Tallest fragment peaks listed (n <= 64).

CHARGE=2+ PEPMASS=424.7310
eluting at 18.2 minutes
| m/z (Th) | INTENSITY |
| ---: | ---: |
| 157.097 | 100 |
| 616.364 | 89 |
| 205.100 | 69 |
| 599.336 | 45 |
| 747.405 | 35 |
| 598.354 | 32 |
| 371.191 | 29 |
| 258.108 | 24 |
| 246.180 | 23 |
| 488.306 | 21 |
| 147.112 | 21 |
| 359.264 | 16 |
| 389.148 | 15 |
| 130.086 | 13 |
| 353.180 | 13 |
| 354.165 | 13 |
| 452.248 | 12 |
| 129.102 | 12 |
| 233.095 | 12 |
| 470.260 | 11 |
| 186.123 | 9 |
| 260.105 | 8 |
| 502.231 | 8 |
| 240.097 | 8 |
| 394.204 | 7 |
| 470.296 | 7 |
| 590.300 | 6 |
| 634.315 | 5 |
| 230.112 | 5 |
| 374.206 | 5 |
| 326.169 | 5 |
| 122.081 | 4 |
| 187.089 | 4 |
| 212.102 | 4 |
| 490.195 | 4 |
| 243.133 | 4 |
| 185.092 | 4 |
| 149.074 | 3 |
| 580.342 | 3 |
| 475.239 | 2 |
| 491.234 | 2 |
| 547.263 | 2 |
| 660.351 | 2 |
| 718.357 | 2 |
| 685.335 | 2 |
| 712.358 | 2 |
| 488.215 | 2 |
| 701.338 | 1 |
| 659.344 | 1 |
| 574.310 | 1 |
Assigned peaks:
| m/z | ion |
|---|---|
| 147.112 | y1 +K |
| 246.180 | y2 +V |
| 359.264 | y3 +I |
| 488.306 | y4 +E |
| 616.364 | y5 +Q |
| 747.405 | y6 +M |
| 374.206 | y6^2 |
| 233.095 | b2 +TM |
| 490.195 | b4 +QE |
| 129.102 | y1-H2O |
| 130.086 | y1-NH3 |
| 470.296 | y4-H2O |
| 598.354 | y5-H2O |
| 599.336 | y5-NH3 |
| 205.100 | a2 |
| 230.112 | internal QE-CO |
| 240.097 | internal QE-H2O |
| 243.133 | internal EI |
| 258.108 | internal QE |
| 260.105 | internal MQ |
| 353.180 | internal QEI-H2O |
| 371.191 | internal QEI |
| 389.148 | internal MQE |
| 470.260 | internal QEIV |
| 502.231 | internal MQEI |
Candidate sequences:
* TMQEIVK 99%
Mods: none
Calculated monoisotopic mass: 847.4473 Da
Error: +0.1 ppm
Explained intensity: 73%
From protein: Beta adaptin (SS50377_16525, V6LGQ5)
Location: 27-33
Organism: Spironucleus salmonicida

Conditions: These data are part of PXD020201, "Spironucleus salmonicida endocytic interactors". Organism(s): Spironucleus salmonicida. Sample conditions: extract: native anti-HA co-immunoprecipitation eluate. Proteolysis: trypsin. Acquisition instrument: Orbitrap Fusion Lumos.